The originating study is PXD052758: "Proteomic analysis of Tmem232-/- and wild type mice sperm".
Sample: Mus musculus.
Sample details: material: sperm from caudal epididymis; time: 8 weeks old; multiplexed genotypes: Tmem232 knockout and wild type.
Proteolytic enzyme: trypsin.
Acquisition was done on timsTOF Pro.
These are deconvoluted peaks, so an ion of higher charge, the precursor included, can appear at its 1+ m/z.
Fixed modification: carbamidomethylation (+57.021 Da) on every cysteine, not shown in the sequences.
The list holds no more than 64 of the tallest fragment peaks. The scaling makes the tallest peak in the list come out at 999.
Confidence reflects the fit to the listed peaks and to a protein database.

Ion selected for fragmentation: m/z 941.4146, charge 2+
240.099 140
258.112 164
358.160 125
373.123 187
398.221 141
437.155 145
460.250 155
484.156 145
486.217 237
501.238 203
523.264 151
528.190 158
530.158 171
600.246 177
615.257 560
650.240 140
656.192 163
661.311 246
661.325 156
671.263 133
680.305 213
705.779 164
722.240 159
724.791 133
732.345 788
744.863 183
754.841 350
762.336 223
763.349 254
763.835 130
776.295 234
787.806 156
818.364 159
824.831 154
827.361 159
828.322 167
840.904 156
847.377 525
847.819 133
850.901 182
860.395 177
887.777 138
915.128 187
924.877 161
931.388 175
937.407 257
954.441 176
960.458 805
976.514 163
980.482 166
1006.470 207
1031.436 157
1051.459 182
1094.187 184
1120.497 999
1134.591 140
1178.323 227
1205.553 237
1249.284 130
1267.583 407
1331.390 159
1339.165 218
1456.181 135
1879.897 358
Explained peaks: 1120.50 y9; 960.46 y8; 732.35 y6; 615.26 b5; 847.38 y7; 1267.58 y10; 661.31 y5; 486.22 b4; 762.34 b6; 818.36 y13-H2O^2; 827.36 y13^2; 358.16 b3
First choice: LDEQEFCLDADELER
Estimated confidence: 0.99
Formula: C78H120N20O32S; Calculated mass: 1880.8098 Da; Explained intensity: 36%; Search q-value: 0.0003; Observed mass: 1880.815 Da; Residues whose order the peaks leave open: L1-D2, D11-R15